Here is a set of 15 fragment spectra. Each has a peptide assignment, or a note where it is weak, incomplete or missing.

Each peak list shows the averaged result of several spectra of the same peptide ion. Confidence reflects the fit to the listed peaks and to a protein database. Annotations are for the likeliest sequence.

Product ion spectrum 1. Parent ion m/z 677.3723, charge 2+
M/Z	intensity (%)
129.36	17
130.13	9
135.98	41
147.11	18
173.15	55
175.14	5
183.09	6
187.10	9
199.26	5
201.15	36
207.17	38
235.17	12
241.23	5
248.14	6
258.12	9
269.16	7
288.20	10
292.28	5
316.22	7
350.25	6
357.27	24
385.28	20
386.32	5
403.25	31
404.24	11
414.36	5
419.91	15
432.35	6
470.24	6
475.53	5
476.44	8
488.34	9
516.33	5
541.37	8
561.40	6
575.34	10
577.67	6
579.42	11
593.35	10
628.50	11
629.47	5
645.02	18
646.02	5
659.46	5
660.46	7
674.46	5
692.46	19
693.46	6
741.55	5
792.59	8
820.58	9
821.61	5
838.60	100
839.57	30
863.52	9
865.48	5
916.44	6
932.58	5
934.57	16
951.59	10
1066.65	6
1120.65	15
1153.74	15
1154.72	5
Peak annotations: y1 (147.11); y5 (541.37); y6 (628.50); y7 (741.55); y8 (838.60); y8^2 (419.91); y9 (951.59); y9^2 (476.44); y10 (1066.65); y11 (1153.74); b2 (201.15); b3 (288.20); b4 (403.25); b5 (516.33); y8-H2O (820.58); y9-NH3 (934.57); b2-H2O (183.09); b4-H2O (385.28); b9-H2O (932.58); a2 (173.15); a5 (488.34); y6+i (629.47); y8-H2O+i (821.61); y8+i (839.57); y11+i (1154.72)
Interpretation: SLSDIPLSHSAVK
Conf.: 0.99
Explained intensity: 53%

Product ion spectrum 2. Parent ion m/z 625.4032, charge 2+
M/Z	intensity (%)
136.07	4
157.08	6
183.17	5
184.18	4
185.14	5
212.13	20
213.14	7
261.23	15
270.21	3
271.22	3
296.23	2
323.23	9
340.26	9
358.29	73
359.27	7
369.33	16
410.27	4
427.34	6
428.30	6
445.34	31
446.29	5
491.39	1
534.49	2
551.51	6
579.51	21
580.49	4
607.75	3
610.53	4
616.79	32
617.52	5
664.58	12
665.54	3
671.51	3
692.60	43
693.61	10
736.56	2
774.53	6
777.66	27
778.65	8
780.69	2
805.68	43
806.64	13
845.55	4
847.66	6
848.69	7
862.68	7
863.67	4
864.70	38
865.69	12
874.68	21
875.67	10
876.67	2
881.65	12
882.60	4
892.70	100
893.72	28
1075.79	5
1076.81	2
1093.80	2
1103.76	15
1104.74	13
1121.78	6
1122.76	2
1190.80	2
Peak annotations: y2 (261.23); y3 (358.29); y4 (445.34); y6 (671.51); y8 (881.65); y10 (1093.80); b2 (270.21); b3 (369.33); b5 (579.51); b6 (692.60); b7 (805.68); b8 (892.70); b10 (1103.76); y3-H2O (340.26); y4-H2O (427.34); y4-NH3 (428.30); b8-H2O (874.68); a5 (551.51); a6 (664.58); a7 (777.66); a8 or y8-NH3 (864.70); p-H2O^2 (616.79); y3+i (359.27); y4+i (446.29); b5+i (580.49); b6+i (693.61); b7+i (806.64); y8+i (882.60); b8+i (893.72); b10+i (1104.74)
Interpretation: RLVPLLLSPNK
Conf.: 0.99
Explained intensity: 78%

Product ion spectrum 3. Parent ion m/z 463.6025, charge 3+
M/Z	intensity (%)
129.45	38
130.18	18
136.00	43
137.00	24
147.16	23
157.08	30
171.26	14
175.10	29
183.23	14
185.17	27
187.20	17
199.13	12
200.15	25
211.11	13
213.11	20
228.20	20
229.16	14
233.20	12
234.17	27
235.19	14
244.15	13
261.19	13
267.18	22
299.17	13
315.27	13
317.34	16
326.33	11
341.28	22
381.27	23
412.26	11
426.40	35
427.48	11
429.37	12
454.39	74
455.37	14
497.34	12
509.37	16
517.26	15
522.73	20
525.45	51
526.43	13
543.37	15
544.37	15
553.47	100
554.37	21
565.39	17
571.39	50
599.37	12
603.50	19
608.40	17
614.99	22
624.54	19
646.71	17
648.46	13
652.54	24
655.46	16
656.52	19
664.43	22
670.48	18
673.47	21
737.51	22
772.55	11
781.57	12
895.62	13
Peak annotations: y1 (147.16); y3 (381.27); y5 (608.40); y6 (737.51); b2^2 (136.00); b3 (341.28); b3^2 (171.26); b4 (454.39); b5 (553.47); b6 (652.54); b7 (781.57); b8 (895.62); y1-NH3 (130.18); a4 (426.40); b4+i (455.37); b5+i (554.37)
Interpretation: RLAIVVENLSM[Oxidation]K
Conf.: 0.99
Explained intensity: 34%

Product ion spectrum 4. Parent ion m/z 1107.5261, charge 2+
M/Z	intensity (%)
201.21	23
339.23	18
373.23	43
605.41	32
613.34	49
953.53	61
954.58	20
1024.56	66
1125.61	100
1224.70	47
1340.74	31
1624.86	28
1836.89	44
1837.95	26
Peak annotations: y5 (605.41); y8 (953.53); y9 (1024.56); y10 (1125.61); y11 (1224.70); y15 (1624.86); y17 (1836.89); y8+i (954.58); y17+i (1837.95)
Interpretation: TYLPDGDIDVTAFSNSEELK
Conf.: 0.90
Explained intensity: 72%

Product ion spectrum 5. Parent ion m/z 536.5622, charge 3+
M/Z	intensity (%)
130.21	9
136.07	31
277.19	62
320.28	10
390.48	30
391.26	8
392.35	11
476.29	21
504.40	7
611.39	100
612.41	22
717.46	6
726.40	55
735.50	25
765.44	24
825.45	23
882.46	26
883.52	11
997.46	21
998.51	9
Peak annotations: y5 (611.39); y6 (726.40); y7^2 (392.35); b7 (825.45); b8 (882.46); b9 (997.46); b13^2 (717.46); y7-H2O (765.44); y5+i (612.41); b8+i (883.52); b9+i (998.51)
Interpretation: SDRFGDFGDSDFSR
Conf.: 0.90
Explained intensity: 60%

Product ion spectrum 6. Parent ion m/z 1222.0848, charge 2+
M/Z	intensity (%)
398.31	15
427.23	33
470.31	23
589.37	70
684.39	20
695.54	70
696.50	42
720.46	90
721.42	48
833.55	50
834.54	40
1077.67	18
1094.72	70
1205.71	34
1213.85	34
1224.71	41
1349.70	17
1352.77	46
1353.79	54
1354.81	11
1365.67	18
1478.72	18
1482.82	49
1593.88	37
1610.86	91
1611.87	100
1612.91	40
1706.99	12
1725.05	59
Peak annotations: y6 (695.54); y10 (1094.72); y12 (1352.77); y14 (1610.86); b7 (720.46); b8 (833.55); b12 (1349.70); y10-NH3 (1077.67); y14-NH3 (1593.88); y15-NH3 (1706.99); b6-H2O (589.37); y6+i (696.50); b7+i (721.42); y14+i (1611.87)
Interpretation: SGPSDYLIEEEEGLNDHNVVVK
Conf.: 0.60
Not ruled out: none of these, probability 0.40

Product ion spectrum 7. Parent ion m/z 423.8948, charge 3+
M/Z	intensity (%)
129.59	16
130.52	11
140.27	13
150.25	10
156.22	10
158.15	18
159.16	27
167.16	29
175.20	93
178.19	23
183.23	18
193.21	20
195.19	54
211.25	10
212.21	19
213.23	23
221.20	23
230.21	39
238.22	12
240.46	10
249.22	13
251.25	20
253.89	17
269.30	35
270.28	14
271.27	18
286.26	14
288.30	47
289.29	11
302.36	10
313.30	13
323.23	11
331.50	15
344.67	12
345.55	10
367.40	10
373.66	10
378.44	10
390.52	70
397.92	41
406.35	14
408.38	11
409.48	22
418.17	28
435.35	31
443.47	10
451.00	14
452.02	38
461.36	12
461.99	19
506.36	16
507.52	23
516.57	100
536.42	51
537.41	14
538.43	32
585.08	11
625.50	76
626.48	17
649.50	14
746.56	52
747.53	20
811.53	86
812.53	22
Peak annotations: y1 (175.20); y2 (288.30); y4 (538.43); y5 (625.50); y6 (811.53); y6^2 (406.35); y9^2 (585.08); y9^3 (390.52); b2 (230.21); b5^2 (323.23); y1-NH3 (158.15); b2-H2O (212.21); y3^2 or b2-NH3 (213.23); y2-NH3 or y6^3 (271.27); y5^2 or b3-H2O (313.30); p-H2O^3 (418.17); immonium W (159.16); y5+i (626.48); y6+i (812.53)
Interpretation: TQTQWSLHLR
Conf.: 0.99
Explained intensity: 41%; Species: Zea mays

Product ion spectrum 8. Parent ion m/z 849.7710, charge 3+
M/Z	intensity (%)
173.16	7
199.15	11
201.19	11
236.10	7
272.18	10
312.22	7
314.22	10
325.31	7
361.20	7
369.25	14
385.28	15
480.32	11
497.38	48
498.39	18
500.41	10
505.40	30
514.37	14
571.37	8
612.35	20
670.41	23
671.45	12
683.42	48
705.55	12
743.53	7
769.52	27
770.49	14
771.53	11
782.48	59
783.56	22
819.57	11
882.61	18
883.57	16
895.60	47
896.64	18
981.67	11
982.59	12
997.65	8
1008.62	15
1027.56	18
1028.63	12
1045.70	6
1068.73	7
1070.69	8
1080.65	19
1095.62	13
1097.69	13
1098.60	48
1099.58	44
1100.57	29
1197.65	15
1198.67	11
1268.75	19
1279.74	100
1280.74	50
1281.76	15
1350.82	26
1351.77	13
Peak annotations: y2 (312.22); y3 (369.25); y4 (497.38); y5 (612.35); y6 (683.42); y7 (782.48); y8 (895.60); y9 (1008.62); y10 (1095.62); y12 (1279.74); y13 (1350.82); b2 (199.15); b6^2 (314.22); b8 (769.52); b8^2 (385.28); b12 (1027.56); b13 (1098.60); b14 (1197.65); b15 (1268.75); b13-H2O (1080.65); a7 (670.41); b5 or y4-NH3 (480.32); y4+i (498.39); y7+i (783.56); y8+i (896.64); b12+i (1028.63); b14+i (1198.67); y12+i (1280.74); y13+i (1351.77)
Interpretation: TPPLAM[Oxidation]AAGGSGAVAPSSLLVADQGHR
Conf.: 0.98
Explained intensity: 67%

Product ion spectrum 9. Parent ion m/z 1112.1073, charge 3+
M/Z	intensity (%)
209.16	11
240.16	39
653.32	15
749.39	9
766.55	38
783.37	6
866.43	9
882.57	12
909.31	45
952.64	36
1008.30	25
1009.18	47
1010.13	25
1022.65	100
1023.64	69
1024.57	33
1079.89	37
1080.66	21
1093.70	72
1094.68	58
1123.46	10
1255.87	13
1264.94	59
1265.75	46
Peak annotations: y10 (1022.65); y11 (1093.70); y18^2 (909.31); y20^2 (1009.18); b24-H3PO4^2 (1264.94); p-H3PO4^3 (1079.89); y10+i (1023.64); y11+i (1094.68)
Interpretation: S[Phospho]GEEKS[Phospho]S[Phospho]EEDEAAAGEEEHAAADGLPILPR
Conf.: 0.60
Not ruled out: none of these, probability 0.40

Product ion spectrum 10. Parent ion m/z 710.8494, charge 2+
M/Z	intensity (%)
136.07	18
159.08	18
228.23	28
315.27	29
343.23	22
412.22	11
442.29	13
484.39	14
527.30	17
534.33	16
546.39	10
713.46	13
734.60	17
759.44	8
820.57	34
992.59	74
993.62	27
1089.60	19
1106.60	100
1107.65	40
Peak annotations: y8 (820.57); y10 (992.59); y11 (1106.60); b3 (315.27); y11-NH3 (1089.60); b4-NH3 (412.22); b5-NH3 (527.30); y10+i (993.62); y11+i (1107.65)
Interpretation: SNLNDGSSIVAESK
Conf.: 0.60
Not ruled out: none of these, probability 0.40

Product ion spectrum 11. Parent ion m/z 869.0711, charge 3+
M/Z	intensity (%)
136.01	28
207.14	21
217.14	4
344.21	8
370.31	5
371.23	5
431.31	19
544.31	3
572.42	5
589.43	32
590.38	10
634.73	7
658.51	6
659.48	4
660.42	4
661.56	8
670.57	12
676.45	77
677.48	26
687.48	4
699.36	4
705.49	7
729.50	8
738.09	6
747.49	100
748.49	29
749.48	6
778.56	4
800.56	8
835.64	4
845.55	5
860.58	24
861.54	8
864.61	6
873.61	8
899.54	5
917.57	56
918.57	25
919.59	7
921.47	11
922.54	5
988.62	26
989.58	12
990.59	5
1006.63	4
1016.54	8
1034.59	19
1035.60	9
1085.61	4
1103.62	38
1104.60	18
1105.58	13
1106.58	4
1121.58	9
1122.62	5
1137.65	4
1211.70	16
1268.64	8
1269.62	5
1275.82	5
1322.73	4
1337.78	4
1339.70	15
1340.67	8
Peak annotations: y5 (431.31); y7 (589.43); y8 (676.45); y9 (747.49); y10 (860.58); y11 (917.57); y12 (988.62); y13 (1103.62); y15 (1337.78); b6 (705.49); b8 (921.47); b9 (1034.59); b10 (1121.58); b11 (1268.64); b12 (1339.70); b12^2 (670.57); b16^2 (873.61); y7-NH3 (572.42); y8-H2O (658.51); y9-H2O (729.50); y11-H2O (899.54); y13-H2O (1085.61); y15-H2O^2 (660.42); b2-H2O (217.14); b6-H2O (687.48); b9-H2O (1016.54); b14-H2O^2 (800.56); b16-H2O^2 (864.61); a2 (207.14); a9 (1006.63); y7+i (590.38); y9+i (748.49); y10+i (861.54); y11+i (918.57); b8+i (922.54); y12+i (989.58); b9+i (1035.60); y13+i (1104.60); b10+i (1122.62); b11+i (1269.62); b12+i (1340.67)
Interpretation: SFGLYHTDLSM[Oxidation]AYDAGLASSAAAGGR
Conf.: 0.99
Explained intensity: 79%

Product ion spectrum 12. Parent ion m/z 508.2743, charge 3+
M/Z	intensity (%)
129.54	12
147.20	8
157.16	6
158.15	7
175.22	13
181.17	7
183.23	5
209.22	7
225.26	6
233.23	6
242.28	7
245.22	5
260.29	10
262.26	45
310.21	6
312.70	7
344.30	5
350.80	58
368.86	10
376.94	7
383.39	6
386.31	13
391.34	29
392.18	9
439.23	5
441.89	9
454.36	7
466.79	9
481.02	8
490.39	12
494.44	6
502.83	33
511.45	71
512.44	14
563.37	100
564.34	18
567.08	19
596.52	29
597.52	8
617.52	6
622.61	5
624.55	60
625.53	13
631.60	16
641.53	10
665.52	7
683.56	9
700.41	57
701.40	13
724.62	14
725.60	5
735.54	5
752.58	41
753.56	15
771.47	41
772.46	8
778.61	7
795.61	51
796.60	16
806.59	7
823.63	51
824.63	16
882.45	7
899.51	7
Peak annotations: y1 (175.22); y2 (262.26); y3 (391.34); y5 (563.37); y6 (700.41); y6^2 (350.80); y7 (771.47); y7^2 (386.31); y8 (899.51); b3 (383.39); b4 (454.36); b5 (511.45); b6 (624.55); b7 (752.58); b7^2 (376.94); b8 (823.63); b9^2 (481.02); b11^2 (567.08); b12^2 (631.60); y1-H2O (157.16); y1-NH3 (158.15); y2-NH3 (245.22); y8-NH3 (882.45); b5-NH3 (494.44); b7-NH3 (735.54); b8-NH3 (806.59); a2 (242.28); a6 (596.52); y3+i (392.18); b5+i (512.44); y5+i (564.34); b6+i (625.53); y6+i (701.40); b7+i (753.56); y7+i (772.46); b8+i (824.63)
Interpretation: RILAGLQAHGDESR
Conf.: 0.99
Explained intensity: 74%

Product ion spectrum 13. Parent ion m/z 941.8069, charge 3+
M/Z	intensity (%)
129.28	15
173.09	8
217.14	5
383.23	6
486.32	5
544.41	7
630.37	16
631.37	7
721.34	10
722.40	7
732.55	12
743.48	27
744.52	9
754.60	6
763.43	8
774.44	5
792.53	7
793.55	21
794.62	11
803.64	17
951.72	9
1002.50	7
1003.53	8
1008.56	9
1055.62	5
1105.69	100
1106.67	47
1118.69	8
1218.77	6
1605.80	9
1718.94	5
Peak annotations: y3 (383.23); y7 (793.55); y9 (951.72); y10 (1008.56); y11 (1105.69); y12 (1218.77); b5 (630.37); b6 (743.48); b8 (1003.53); b9 (1118.69); b12^2 (732.55); b14 (1605.80); b14^2 (803.64); b15 (1718.94); y11-H2O^2 (544.41); b20-H2O^2 (1055.62); a1 (129.28); b5+i (631.37); b6+i (744.52); y7+i (794.62); y11+i (1106.67)
Interpretation: RNPFDLPYDSEEAAIPGSAPSILHAR
Conf.: 0.90
Explained intensity: 84%

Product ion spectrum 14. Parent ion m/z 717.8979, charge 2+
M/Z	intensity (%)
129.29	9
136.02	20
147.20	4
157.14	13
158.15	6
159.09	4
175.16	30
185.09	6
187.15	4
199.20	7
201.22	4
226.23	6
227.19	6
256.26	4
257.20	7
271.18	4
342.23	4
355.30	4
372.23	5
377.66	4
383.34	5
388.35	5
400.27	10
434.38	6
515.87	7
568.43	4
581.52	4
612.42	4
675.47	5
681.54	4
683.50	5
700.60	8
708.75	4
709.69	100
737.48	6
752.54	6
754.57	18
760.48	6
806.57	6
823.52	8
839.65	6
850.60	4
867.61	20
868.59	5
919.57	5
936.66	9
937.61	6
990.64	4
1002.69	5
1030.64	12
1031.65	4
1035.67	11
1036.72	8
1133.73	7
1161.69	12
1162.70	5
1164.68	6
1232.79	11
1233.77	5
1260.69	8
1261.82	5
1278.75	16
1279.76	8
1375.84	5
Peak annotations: y1 (175.16); y4 (568.43); y5 (681.54); y6 (752.54); y7 (823.52); y8 (936.66); y9 (1035.67); y10 (1164.68); y11 (1278.75); b2 (271.18); b3 (400.27); b5 (612.42); b6 (683.50); b7 (754.57); b8 (867.61); b9 (1030.64); b10 (1161.69); y1-H2O (157.14); y2-H2O (256.26); y2-NH3 (257.20); y3-NH3 (388.35); y7-NH3 (806.57); y8-NH3 (919.57); b3-NH3 (383.34); b7-NH3 (737.48); b8-NH3 (850.60); a1 (129.29); a3 (372.23); a8 (839.65); a9 (1002.69); a10 (1133.73); a11 (1232.79); immonium Y (136.02); b8+i (868.59); y8+i (937.61); b9+i (1031.65); y9+i (1036.72); b10+i (1162.70); y11+i (1279.76)
Interpretation: RNEVLAAIYMVR
Conf.: 0.99
Explained intensity: 59%

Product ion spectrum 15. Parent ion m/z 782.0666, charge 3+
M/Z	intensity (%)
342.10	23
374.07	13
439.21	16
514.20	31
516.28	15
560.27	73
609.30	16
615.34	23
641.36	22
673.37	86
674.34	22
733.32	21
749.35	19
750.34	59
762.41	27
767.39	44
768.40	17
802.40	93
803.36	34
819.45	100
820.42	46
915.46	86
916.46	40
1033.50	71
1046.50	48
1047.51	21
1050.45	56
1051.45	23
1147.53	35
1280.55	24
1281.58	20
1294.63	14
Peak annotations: y5 (560.27); y6 (673.37); y7 (802.40); y8 (915.46); y9 (1046.50); y10 (1147.53); y11 (1294.63); b8 (767.39); b11 (1050.45); y3-H2O (342.10); b8-H2O (749.35); b8-NH3 (750.34); b13-H2O (1280.55); y6+i (674.34); b8+i (768.40); y7+i (803.36); y8+i (916.46); y9+i (1047.51); b11+i (1051.45); b13-H2O+i (1281.58)
Interpretation: TGPINLGNPGEFTMLELAENVK
Conf.: 0.90
Explained intensity: 68%

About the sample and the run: Sample from Zea mays. The peptide ions were fragmented by HCD. Fragment tolerance: 0.5 m/z.